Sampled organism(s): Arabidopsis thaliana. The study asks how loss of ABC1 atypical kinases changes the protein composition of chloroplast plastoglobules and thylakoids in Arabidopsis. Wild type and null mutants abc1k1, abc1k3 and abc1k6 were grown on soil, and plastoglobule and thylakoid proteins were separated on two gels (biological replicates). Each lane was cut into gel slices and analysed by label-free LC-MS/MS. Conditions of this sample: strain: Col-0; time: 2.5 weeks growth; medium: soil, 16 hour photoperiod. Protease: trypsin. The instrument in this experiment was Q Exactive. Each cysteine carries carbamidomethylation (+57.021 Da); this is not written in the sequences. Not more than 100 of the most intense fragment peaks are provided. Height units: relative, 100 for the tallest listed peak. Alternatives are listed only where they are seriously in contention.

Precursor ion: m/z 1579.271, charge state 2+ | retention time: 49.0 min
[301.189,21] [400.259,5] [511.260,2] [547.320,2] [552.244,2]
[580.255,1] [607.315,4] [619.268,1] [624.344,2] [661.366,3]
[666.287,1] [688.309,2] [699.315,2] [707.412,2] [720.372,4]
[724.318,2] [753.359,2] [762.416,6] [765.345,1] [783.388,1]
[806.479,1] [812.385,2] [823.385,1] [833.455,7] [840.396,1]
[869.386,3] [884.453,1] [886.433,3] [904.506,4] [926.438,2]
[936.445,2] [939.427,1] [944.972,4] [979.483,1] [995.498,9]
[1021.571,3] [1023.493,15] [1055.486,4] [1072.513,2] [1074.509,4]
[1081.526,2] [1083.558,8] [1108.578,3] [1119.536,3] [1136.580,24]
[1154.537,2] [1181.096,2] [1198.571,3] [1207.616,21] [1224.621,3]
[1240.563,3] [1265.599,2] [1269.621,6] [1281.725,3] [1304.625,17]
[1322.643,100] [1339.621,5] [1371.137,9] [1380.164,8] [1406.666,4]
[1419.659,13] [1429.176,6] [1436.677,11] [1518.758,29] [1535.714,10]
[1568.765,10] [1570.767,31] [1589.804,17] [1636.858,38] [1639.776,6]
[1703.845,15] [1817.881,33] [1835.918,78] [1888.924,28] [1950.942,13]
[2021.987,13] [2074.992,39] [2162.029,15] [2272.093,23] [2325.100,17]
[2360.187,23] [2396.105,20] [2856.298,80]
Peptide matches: {"GPIENLFDHLADPVANNAWSYATNFVPGK": 0.90}
Elemental formula: C145H209N37O43; Share of listed intensity explained: 74%; Backbone bonds with an ion: 20 of 28; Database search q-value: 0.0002
Assignments:
b12 1322.64
y17 1835.92
b19 2074.99
b17 1817.88
p-NH3^2 1570.77
b14 1518.76
b18 1888.92
b10 1136.58
y21 2272.09
y3 301.19
b11 1207.62
b22 2396.11
b15 1589.80
b21 2325.10
b12-H2O 1304.63
b20 2162.03
b16 1703.85
b9 1023.49
y19 2021.99
y18 1950.94
y13-H2O 1436.68
y14 1568.77
a9 995.50
b25-NH3^2 1371.14
y10 1083.56
y8 833.46
y15 1639.78
y11 1269.62
b26^2 1429.18
y7 762.42
y4 400.26
b18^2 944.97
b6-NH3 607.32
b23-NH3^2 1240.56
a10 1108.58
y6 661.37
b10-NH3 1119.54
b8 886.43
b22^2 1198.57
b20^2 1081.53
b18-NH3^2 936.45
b21-NH3^2 1154.54
b20-H2O^2 1072.51
b6 624.34
b5 511.26
y5 547.32
y9-NH3 979.48